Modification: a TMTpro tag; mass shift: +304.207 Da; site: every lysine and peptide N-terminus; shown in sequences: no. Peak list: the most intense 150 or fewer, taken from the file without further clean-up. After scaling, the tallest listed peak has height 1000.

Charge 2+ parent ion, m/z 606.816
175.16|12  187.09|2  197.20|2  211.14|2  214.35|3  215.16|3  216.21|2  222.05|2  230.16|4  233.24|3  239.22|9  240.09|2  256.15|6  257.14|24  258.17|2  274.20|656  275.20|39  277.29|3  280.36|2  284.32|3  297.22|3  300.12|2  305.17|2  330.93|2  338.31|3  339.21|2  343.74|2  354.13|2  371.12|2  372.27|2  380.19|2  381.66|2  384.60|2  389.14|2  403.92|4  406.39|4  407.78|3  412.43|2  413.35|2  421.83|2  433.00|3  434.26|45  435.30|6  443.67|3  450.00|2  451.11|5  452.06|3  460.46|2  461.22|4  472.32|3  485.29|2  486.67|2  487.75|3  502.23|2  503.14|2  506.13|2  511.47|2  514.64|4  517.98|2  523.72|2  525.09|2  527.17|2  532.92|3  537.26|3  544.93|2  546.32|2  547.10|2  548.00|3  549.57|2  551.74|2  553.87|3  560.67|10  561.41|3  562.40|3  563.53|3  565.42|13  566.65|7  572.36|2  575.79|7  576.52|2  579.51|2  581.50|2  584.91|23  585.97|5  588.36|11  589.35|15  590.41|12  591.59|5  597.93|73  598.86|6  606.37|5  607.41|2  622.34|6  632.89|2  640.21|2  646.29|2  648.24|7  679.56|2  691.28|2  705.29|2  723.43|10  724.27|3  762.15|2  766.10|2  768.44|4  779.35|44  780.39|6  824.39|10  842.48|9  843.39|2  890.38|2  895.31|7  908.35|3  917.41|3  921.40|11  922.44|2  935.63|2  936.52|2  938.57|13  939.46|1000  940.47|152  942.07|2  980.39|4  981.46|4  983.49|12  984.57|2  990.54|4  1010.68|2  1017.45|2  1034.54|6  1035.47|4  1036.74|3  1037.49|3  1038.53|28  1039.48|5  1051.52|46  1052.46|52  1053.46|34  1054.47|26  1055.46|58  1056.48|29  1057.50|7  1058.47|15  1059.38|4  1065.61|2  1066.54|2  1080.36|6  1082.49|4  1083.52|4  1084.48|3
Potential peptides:
1) EMGTTDVR (0.95)
PTMs: only the fixed ones
Theoretical neutral mass: 1211.6141 Da
Share of listed intensity explained: 72%
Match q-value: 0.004
Protein match: Large ribosomal subunit protein eL31 (RpL31, Q9V597)
Position in protein: 53-60
Taxon: Drosophila melanogaster
Assigned peaks:
257.14  y2-17
274.20  y2
434.26  b1
435.30  b1 13C
597.93  p-18(2+)
779.35  y7
780.39  y7 13C
939.46  b6
940.47  b6 13C
1038.53  b7
1039.48  b7 13C

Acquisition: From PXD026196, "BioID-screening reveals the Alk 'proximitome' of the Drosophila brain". Sample organism: Drosophila melanogaster. Sample details: material: larval brain; extract: streptavidin pull-down of biotinylated proteins. The proteins underwent trypsin digestion. Spectra were recorded on Orbitrap Fusion Lumos using CID fragmentation. Fragment masses are of low resolution, good to about 0.5 m/z.